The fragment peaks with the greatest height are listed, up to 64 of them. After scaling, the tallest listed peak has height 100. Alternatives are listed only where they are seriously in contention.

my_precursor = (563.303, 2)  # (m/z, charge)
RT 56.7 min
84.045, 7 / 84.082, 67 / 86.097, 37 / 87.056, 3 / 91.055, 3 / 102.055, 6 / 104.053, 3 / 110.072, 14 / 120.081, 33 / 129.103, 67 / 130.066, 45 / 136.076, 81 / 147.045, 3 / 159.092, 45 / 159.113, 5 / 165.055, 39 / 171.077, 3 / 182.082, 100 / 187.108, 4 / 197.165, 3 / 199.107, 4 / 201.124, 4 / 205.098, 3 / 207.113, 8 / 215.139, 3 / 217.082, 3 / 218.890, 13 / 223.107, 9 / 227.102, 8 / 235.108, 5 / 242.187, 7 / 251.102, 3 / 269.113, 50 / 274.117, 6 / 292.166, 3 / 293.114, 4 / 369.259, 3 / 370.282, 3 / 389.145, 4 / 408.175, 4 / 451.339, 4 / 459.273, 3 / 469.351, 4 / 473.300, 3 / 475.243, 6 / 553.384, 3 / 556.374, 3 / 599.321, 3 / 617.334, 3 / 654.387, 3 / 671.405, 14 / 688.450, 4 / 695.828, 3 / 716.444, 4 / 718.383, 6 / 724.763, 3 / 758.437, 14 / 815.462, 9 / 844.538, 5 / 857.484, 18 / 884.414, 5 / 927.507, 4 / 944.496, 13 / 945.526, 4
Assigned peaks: immonium K-NH3 at 84.08, immonium L/I at 86.10, immonium Y at 136.08, immonium W at 159.09, internal VS-CO at 159.11, y1 at 182.08, internal VS at 187.11, b2 at 242.19, y2-H2O at 251.10, y2 at 269.11, internal WS at 274.12, b3 at 370.28, internal SDW at 389.15, b4-H2O at 451.34, b4 at 469.35, b5 at 556.37, b6-NH3 at 654.39, b6 at 671.41, b7 at 857.48, y7 at 884.41, b8-NH3 at 927.51
Proposed peptides:
#1 KLKVSDWSY (0.99)
Molecular formula: C53H80N12O15
Theoretical neutral mass: 1124.5866 Da
Matched intensity: 54%
Protein match: G patch domain-containing protein 2-like (GPATCH2L, Q9NWQ4)
Position in protein: 146-154
Order not fixed by the main ion series: K1-L2

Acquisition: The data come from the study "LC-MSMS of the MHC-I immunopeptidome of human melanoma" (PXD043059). The specimen is from Homo sapiens. Recorded for this sample: extract: MHC class I immunoprecipitated peptides. No protease was added before measurement. Mass spectrometer: orbitrap.